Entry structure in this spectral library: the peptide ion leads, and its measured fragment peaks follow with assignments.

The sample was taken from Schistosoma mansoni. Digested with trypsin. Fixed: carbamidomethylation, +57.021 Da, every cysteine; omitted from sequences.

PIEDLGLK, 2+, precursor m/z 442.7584
70.07 (I=100) [imm. P], 72.08 (I=14), 74.06 (I=3),
80.47 (I=1), 84.04 (I=2) [imm. E-H2O], 84.08 (I=11) [imm. K-NH3],
86.10 (I=40) [imm. L/I], 100.44 (I=3), 100.44 (I=4),
100.45 (I=2), 101.07 (I=1), 102.06 (I=2) [imm. E],
110.07 (I=4), 120.08 (I=5), 129.10 (I=12) [y1-H2O],
130.09 (I=10) [y1-NH3], 133.04 (I=2), 136.08 (I=4),
143.12 (I=2), 147.11 (I=12) [y1], 175.12 (I=5),
183.15 (I=39) [a2], 197.13 (I=1), 201.12 (I=2),
211.14 (I=7) [b2], 260.20 (I=5) [y2], 262.14 (I=2),
286.14 (I=1) [int. DLG], 303.18 (I=3), 317.22 (I=8) [y3],
340.15 (I=3) [int. IED-H2O], 340.19 (I=2) [b3], 358.16 (I=4) [int. IED],
397.17 (I=4), 398.32 (I=1), 398.35 (I=1),
415.18 (I=4) [int. EDLG], 426.22 (I=1), 430.30 (I=18) [y4],
455.21 (I=6) [b4], 500.27 (I=3), 500.36 (I=3),
528.27 (I=2), 545.33 (I=6) [y5], 625.32 (I=1) [b6],
628.41 (I=2), 656.36 (I=5) [y6-H2O], 674.37 (I=24) [y6],
740.54 (I=2), 787.46 (I=16) [y7]
Reliability: 0.99